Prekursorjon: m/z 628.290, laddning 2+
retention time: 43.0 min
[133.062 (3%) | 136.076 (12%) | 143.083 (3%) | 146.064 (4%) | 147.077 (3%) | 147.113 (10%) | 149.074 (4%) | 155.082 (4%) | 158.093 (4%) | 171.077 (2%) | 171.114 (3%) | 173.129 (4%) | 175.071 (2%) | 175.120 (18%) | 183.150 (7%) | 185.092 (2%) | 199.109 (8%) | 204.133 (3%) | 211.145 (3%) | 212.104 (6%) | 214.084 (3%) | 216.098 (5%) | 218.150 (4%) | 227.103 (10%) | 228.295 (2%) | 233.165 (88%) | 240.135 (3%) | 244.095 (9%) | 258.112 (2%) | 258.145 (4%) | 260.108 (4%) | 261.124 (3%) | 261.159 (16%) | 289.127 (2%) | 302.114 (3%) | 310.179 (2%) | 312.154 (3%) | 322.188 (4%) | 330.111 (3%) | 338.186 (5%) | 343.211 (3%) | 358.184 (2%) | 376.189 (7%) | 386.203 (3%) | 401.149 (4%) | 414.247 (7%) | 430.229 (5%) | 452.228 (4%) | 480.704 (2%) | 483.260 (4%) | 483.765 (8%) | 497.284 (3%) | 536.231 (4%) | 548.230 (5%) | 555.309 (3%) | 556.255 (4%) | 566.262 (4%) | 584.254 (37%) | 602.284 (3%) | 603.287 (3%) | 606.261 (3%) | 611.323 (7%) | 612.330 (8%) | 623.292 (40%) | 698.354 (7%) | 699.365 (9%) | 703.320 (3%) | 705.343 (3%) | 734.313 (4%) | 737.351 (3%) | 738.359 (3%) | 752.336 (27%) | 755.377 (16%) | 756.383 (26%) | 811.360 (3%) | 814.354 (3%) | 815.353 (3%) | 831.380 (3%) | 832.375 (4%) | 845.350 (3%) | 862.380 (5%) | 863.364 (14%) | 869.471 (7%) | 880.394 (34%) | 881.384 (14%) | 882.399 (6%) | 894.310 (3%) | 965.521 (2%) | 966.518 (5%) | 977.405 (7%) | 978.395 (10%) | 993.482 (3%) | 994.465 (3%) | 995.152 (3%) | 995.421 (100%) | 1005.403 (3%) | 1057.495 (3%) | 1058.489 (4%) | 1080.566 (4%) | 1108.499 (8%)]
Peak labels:
- 175.120: y1 +R
- 338.186: y2 +Y
- 452.228: y3 +N
- 623.292: y5 +GN
- 312.154: y5²⁺
- 752.336: y6 +E
- 880.394: y7 +Q
- 995.421: y8 +D
- 1108.499: y9 +I
- 261.159: b2 +FI
- 376.189: b3 +D
- 158.093: y1-NH3
- 606.261: y5-NH3
- 862.380: y7-H2O
- 863.364: y7-NH3
- 977.405: y8-H2O
- 978.395: y8-NH3
- 233.165: a2
- 216.098: int(DQ-CO)
- 244.095: int(DQ)
- 258.112: int(QE)
- 136.076: immonium Y
Proposed sequence: FIDQEGNNYR
Probability correct: 0.99
Also possible: none in contention
Molecular formula: C54H78N16O19 | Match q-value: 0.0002 | Precursor neutral mass: 1254.565 Da
Probable co-eluting peptide: SSGGPLGSGGPGPAR, 2+, precursor 627.32. Ions: b2 175.071, y3 343.211, y5 497.284, y9 755.377, y11 965.521

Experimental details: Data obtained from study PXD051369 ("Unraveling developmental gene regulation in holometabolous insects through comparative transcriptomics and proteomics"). The analysed material came from Bombyx mori. Sample details: material: whole animal; time: egg, freshly laid (white); stage: egg. Peptides were generated by digestion with trypsin. Fragmentation by HCD; spectra measured on Orbitrap Exploris 480.